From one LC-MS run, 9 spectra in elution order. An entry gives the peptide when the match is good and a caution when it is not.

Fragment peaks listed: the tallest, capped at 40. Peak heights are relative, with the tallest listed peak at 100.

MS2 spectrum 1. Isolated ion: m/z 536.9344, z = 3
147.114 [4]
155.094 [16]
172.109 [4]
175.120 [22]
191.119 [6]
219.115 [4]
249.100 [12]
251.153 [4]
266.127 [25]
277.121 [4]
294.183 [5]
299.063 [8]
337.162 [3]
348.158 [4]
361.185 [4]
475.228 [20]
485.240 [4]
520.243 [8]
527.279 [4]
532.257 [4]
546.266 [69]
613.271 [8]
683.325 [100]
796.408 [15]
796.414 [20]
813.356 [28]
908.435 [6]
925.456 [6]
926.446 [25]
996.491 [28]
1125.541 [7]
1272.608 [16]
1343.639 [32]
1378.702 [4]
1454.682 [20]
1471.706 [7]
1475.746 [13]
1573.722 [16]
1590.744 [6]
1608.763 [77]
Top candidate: HQAYLAAC(cam)RMYPK (very likely)
Peaks accounted for: 147.11 (y1), 925.46 (y7), 996.49 (y8), 1272.61 (y10), 1343.64 (y11), 1471.71 (y12), 266.13 (b2), 337.16 (b3), 683.33 (b11^2+), 908.44 (y7-NH3), 1454.68 (y12-NH3), 249.10 (b2-NH3)

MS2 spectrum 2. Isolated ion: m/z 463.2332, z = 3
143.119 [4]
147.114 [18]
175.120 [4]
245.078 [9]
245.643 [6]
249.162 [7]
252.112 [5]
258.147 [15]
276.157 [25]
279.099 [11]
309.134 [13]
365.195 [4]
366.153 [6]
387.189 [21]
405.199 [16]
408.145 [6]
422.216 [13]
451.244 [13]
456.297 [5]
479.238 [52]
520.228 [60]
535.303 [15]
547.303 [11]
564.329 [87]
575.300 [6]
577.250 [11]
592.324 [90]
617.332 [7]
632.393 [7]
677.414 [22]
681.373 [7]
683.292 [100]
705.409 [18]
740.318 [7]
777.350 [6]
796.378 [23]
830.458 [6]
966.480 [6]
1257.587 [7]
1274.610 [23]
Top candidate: (cam)-INHGILYDEEK (likely); or INH(cam)GILYDEEK (long shot)
The doubt is over which residue is modified.
Peaks accounted for for the first candidate: 147.11 (y1), 276.16 (y2), 405.20 (y3), 520.23 (y4), 683.29 (y5), 796.38 (y6), 966.48 (y8), 422.22 (b3), 479.24 (b4), 592.32 (b5), 705.41 (b6), 258.15 (y2-H2O), 387.19 (y3-H2O), 575.30 (b5-NH3), 143.12 (a1), 451.24 (a4), 564.33 (a5), 677.41 (a6), 245.08 (int DE), 252.11 (int NH), 279.10 (int YD), 309.13 (int NHG), 408.15 (int YDE)

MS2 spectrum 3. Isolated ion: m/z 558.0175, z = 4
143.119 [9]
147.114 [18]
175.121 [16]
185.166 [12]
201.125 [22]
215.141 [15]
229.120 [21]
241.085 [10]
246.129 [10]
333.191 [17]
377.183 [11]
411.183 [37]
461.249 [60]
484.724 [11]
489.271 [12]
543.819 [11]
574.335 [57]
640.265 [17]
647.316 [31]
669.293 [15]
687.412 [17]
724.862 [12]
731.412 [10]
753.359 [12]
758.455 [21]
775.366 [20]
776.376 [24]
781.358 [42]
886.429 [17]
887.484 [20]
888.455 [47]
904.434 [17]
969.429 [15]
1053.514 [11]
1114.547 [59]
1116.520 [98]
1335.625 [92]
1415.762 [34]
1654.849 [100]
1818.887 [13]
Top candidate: C(cam)IHPC(cam)IITEENMNKN(deam)NIK (toss-up); or C(cam)IHPC(cam)IITEENMNKNN(deam)IK (long shot)
The doubt is over which residue is modified.
Peaks accounted for for the first candidate: 147.11 (y1), 489.27 (y4), 731.41 (y6), 1335.63 (y11), 724.86 (y12^2+), 1818.89 (y15), 411.18 (b3), 781.36 (b6), 246.13 (a2), 753.36 (a6)

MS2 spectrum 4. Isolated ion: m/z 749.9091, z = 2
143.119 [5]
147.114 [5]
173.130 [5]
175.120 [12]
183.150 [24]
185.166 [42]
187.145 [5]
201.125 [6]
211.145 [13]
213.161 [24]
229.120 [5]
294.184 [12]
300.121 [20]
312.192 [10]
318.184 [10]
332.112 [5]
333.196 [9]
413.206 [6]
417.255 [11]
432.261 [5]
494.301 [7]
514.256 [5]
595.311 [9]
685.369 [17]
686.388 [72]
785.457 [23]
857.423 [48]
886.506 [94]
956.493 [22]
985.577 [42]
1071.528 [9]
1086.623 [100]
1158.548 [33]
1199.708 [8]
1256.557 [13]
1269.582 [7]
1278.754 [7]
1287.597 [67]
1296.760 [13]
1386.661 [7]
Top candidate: SDPITVTVPVEVSR (near certain)
Peaks accounted for: 175.12 (y1), 686.39 (y6), 785.46 (y7), 886.51 (y8), 985.58 (y9), 1086.62 (y10), 1199.71 (y11), 1296.76 (y12), 300.12 (b3), 413.21 (b4), 514.26 (b5), 1278.75 (y12-H2O), 595.31 (b6-H2O), 173.13 (int TV-CO), 183.15 (int PI-CO), 201.13 (int TV), 211.15 (int PI), 229.12 (int VE), 294.18 (int PIT-H2O), 312.19 (int PIT)

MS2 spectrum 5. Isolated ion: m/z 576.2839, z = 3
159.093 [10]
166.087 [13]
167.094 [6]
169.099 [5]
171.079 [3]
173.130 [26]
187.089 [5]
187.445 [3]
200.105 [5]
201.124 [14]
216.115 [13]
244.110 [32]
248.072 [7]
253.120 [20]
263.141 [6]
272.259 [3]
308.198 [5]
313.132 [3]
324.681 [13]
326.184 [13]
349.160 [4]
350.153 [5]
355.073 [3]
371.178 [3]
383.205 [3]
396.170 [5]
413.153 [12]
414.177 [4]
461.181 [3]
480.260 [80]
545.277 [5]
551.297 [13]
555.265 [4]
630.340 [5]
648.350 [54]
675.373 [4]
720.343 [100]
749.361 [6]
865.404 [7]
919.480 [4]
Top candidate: SIAQYWLGC(cam)PAPGH(cam)L (likely)
Peaks accounted for: 326.18 (y2), 383.21 (y3), 480.26 (y4), 551.30 (y5), 648.35 (y6), 324.68 (y6^2+), 865.40 (y8), 201.12 (b2), 749.36 (b6), 919.48 (b8), 545.28 (b5-H2O), 173.13 (a2), 169.10 (int PA), 200.11 (int AQ), 350.15 (int YW), 159.09 (imm(W))

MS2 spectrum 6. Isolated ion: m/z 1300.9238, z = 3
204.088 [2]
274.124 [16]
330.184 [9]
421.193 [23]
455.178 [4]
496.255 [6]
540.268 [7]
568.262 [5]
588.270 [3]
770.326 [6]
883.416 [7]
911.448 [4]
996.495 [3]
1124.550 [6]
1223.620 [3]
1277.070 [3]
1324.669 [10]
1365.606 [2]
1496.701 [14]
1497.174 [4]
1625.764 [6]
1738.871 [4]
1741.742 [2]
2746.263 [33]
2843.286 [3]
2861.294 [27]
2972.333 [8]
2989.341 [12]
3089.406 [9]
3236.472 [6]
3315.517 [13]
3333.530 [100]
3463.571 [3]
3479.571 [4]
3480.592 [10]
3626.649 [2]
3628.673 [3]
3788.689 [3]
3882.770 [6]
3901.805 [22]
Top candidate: LC(cam)FFPFVEN(deam)GHSESSGQTHLEGDTVQIIC(cam)NTGYR (likely); or LC(cam)FFPFVENGHSESSGQ(deam)THLEGDTVQIIC(cam)NTGYR (long shot)
The doubt is over which residue is modified.
Peaks accounted for for the first candidate: 496.26 (y4), 770.33 (y6), 883.42 (y7), 996.50 (y8), 1124.55 (y9), 1223.62 (y10), 1324.67 (y11), 1625.76 (y14), 1738.87 (y15), 2746.26 (y25), 2861.29 (y26), 3089.41 (y28), 3236.47 (y29), 3333.53 (y30), 3480.59 (y31), 274.12 (b2), 421.19 (b3), 568.26 (b4), 911.45 (b7), 2843.29 (y26-H2O), 2972.33 (y27-H2O), 3315.52 (y30-H2O), 3463.57 (y31-NH3), 540.27 (a4), 455.18 (int C(cam)FF), 588.27 (int PFVEN(deam))

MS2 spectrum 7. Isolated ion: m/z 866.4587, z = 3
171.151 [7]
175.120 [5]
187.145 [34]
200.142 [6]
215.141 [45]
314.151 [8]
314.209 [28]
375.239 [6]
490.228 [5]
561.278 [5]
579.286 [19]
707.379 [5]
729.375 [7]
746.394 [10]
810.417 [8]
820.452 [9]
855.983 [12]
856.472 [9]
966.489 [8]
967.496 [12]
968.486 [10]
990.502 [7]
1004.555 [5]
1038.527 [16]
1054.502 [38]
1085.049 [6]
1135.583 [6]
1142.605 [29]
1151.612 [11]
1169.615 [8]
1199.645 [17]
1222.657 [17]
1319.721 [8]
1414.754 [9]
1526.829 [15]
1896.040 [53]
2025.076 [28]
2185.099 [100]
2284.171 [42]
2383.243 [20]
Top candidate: TLVVC(cam)EGQALLDVTH(cam)SELTVTVR (toss-up); or TLVVC(cam)EGQALLDVTHSE(cam)LTVTVR (long shot)
The doubt is over which residue is modified.
Peaks accounted for for the first candidate: 175.12 (y1), 375.24 (y3), 1199.65 (y10), 707.38 (y12^2+), 1526.83 (y13), 820.45 (y14^2+), 855.98 (y15^2+), 1896.04 (y17), 2025.08 (y18), 2185.10 (y19), 2284.17 (y20), 1142.61 (y20^2+), 2383.24 (y21), 215.14 (b2), 314.21 (b3), 187.15 (a2)

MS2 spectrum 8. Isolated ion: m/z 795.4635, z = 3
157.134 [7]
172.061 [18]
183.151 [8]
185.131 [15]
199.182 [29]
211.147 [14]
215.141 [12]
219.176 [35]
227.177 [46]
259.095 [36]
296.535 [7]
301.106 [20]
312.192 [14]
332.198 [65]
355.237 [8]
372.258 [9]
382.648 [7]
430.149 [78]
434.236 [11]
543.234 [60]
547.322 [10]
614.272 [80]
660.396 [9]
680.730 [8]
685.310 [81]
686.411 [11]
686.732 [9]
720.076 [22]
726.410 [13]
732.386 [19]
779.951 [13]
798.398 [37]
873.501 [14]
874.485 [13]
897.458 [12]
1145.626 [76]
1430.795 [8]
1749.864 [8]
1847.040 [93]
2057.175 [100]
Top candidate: LLTPITTLTSEQIQK(cam)LLASTR (long shot); or LLTPITTLTSE(cam)QIQKLLASTR (long shot)
The doubt is over which residue is modified.
Peaks accounted for for the first candidate: 434.24 (y4), 547.32 (y5), 660.40 (y6), 1430.80 (y12), 873.50 (y15^2+), 1847.04 (y16), 2057.18 (y18), 720.08 (y19^3+), 227.18 (b2), 199.18 (a2), 312.19 (int LTP)

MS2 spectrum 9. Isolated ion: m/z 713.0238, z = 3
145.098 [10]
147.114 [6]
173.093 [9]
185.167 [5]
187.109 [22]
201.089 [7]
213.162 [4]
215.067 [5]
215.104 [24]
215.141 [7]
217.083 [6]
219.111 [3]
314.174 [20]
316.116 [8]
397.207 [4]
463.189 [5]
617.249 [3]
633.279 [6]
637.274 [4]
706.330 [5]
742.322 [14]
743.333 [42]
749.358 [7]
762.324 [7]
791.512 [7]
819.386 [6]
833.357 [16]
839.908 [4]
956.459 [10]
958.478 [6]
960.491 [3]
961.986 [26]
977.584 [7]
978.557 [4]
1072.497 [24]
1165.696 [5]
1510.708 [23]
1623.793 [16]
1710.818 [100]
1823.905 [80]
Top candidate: DVVLSIVNDLTIAESNC(cam)PR, carrying a sodium ion in place of a proton (+21.982 Da) at an undetermined site (very likely)
Peaks accounted for: 633.28 (y5), 762.32 (y6), 833.36 (y7), 706.33 (y12^2+), 1510.71 (y13), 1623.79 (y14), 1710.82 (y15), 1823.91 (y16), 961.99 (y17^2+), 215.10 (b2), 314.17 (b3), 187.11 (a2), 173.09 (int AE-CO), 185.17 (int VL-CO), 201.09 (int AE), 213.16 (int VL), 215.14 (int LT), 217.08 (int ES)

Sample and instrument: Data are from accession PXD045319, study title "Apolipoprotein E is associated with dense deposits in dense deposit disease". The sample material stems from Homo sapiens. Experimental condition: material: laser-microdissected glomeruli (FFPE kidney biopsy); clinical group: C3 glomerulonephritis. Protease used: trypsin.